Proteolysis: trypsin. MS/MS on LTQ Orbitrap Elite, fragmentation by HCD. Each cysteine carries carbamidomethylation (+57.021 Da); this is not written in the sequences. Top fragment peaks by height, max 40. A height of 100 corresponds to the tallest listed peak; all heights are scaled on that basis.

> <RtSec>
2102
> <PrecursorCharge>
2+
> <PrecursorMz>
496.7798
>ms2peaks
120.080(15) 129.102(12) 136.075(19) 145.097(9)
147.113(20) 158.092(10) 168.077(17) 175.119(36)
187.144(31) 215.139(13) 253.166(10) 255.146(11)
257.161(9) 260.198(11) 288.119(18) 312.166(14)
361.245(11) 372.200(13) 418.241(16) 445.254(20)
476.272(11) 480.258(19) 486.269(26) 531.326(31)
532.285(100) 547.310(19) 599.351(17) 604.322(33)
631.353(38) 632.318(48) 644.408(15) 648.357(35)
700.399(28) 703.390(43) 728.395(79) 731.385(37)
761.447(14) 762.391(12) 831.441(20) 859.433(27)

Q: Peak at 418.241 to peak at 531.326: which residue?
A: The gap is 113.085, which matches leucine or isoleucine (L/I), residue mass 113.084.

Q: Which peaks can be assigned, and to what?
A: 136.075 -> imm Y; 158.092 -> a2; 168.077 -> b2-H2O; 175.119 -> y1; 257.161 -> y2-NH3; 418.241 -> y4; 531.326 -> y5; 644.408 -> y6

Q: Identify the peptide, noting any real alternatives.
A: QGYILSGVR
Assignment confidence: very high
Other possibilities: n/a
Likely interfering peptide: LRSELEMVSGNVR, 3+, precursor 497.26. Ions: 445.254 -> y4; 486.269 -> b4; 532.285 -> y5; 599.351 -> b5; 631.353 -> y6; 728.395 -> b6; 762.391 -> y7; 859.433 -> b7